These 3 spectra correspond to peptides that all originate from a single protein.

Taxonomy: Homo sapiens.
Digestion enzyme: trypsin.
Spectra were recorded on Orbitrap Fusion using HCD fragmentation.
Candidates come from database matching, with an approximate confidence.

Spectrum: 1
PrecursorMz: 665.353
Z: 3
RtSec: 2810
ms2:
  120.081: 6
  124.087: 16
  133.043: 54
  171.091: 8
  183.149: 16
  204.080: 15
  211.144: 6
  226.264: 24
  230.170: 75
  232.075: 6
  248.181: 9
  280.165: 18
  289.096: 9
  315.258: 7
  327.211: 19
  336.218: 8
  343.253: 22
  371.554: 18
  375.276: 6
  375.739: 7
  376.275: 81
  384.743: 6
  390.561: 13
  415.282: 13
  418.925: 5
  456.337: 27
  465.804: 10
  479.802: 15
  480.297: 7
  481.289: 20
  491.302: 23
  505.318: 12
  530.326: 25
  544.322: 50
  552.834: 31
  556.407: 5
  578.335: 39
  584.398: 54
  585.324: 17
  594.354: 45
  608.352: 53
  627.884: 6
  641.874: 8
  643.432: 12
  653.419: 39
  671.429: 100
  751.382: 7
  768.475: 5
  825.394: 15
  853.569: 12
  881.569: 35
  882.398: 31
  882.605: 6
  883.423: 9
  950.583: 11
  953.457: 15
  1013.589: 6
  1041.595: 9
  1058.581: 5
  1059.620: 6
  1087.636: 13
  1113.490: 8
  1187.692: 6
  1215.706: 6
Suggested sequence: [TMT6plex]-LLQSPLC[Carbamidomethyl]AGC[Carbamidomethyl]SSDK[TMT6plex]
Assignment confidence: 99%
Peak labels: immonium C(cam) (133.04), intact tag (230.17), int. C[Carbamidomethyl]AG (289.10), a1 (315.26), b1 (343.25), y1 (376.28), b2 (456.34), y2 (491.30), a3 (556.41), y3 (578.34), b3 (584.40), a4 (643.43), b4-H2O (653.42), b4 (671.43), b5 (768.48), y5 (825.39), a6 (853.57), b6 (881.57), y7 (953.46), b7 (1041.60), y8 (1113.49)

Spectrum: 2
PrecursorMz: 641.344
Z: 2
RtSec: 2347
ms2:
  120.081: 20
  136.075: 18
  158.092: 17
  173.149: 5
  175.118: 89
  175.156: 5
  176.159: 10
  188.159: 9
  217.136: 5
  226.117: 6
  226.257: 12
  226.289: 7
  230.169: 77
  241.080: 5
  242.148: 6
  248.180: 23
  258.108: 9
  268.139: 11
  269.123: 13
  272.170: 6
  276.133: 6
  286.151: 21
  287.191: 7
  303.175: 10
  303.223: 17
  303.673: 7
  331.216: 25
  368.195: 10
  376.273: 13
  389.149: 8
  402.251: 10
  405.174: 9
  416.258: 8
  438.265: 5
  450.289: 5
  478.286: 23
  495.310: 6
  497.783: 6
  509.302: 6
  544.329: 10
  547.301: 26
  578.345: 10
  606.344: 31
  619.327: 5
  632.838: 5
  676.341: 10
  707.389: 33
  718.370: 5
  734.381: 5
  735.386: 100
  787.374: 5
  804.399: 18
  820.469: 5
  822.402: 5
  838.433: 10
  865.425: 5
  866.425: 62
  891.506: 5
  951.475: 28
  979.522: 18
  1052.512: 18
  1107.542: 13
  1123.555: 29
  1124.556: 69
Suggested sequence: [TMT6plex]-TFQEMIQR
Assignment confidence: 99%
Peak labels: immonium F (120.08), y1-NH3 (158.09), y1 (175.12), intact tag (230.17), int. IQ (242.15), int. QE (258.11), int. FQ (276.13), y2-NH3 (286.15), y2 (303.18), a1 (303.22), b1 (331.22), int. QEM (389.15), int. FQE (405.17), y3 (416.26), a2 (450.29), b2 (478.29), y4 (547.30), a3 (578.35), b3 (606.34), p-NH3 2+ (632.84), y5 (676.34), a4 (707.39), b4 (735.39), y6-NH3 (787.37), y6 (804.40), a5 (838.43), b5 (866.43), y7 (951.48), b6 (979.52)

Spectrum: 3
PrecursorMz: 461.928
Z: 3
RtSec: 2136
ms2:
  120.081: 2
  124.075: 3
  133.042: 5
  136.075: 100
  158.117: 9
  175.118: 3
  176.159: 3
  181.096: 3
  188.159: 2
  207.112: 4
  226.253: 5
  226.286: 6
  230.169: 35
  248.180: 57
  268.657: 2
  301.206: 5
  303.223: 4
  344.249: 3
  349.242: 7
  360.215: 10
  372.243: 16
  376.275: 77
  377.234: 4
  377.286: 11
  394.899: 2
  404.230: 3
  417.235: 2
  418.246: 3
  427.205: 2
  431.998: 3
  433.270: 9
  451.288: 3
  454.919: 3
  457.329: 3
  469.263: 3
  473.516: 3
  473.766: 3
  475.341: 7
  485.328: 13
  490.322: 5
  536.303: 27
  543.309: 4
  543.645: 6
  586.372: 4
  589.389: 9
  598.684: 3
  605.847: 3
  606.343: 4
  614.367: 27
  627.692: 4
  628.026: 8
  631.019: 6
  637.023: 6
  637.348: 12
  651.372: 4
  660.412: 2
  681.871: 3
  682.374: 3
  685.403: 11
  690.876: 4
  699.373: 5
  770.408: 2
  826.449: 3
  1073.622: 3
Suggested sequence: [TMT6plex]-AALEAYC[Carbamidomethyl]K[TMT6plex]
Assignment confidence: 99%
Peak labels: immonium C(cam) (133.04), immonium Y (136.08), intact tag (230.17), y2 2+ (268.66), b1 (301.21), a2 (344.25), b2 (372.24), y1 (376.28), a3 (457.33), b3 (485.33), y2 (536.30), a4 (586.37), b4 (614.37), b5 (685.40), y3 (699.37), y4 (770.41)

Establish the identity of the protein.
Anaphase-promoting complex subunit 2 (ANAPC2, Q9UJX6).

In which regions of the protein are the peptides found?
TFQEMIQR (168-175), LLQSPLCAGCSSDK (215-228), AALEAYCK (617-624).

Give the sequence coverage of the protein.
Coverage: 30 of 822 residues, 4%.